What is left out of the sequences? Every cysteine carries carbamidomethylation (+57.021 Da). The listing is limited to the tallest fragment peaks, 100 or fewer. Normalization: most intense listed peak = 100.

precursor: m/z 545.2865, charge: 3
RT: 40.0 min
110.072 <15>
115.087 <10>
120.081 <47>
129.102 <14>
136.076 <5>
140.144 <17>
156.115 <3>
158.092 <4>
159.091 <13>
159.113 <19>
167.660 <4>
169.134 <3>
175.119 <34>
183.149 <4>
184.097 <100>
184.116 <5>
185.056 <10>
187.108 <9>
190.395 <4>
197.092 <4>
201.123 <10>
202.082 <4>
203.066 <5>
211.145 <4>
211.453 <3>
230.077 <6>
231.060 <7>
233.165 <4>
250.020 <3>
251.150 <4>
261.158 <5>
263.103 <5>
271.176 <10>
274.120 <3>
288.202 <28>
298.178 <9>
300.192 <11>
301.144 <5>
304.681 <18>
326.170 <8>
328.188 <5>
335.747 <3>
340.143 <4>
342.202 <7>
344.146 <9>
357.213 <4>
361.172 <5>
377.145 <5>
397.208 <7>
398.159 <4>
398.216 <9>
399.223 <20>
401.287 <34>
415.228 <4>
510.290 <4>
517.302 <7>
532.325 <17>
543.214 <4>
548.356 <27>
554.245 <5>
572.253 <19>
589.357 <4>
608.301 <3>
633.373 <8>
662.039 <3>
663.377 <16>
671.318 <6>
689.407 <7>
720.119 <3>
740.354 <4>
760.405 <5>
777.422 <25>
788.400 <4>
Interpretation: DDIK(succ)VSVNDFIIR, 99%
Modified residues: succinylation on K4
Chemical formula: C72H116N18O25
Backbone bonds with an ion: 10 of 12
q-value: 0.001
Taxon: Mus musculus
Residues the ladder does not order: S6-V7
Annotated peaks: {"immonium F": 120.081, "y1-17": 158.092, "y1": 175.119, "a2": 203.066, "b2": 231.060, "y2-17": 271.176, "y2": 288.202, "b3": 344.146, "int NDF": 377.145, "y3": 401.287, "y4": 548.356, "b4-18": 554.245, "b4": 572.253, "y5": 663.377, "b5": 671.318, "b6-18": 740.354, "y6-17": 760.405, "y6": 777.422}

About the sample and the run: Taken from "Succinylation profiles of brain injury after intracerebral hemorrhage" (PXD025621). The sample originates from Mus musculus. Digestion: trypsin. Mass spectrometer: Q Exactive HF. Fragmentation method: HCD.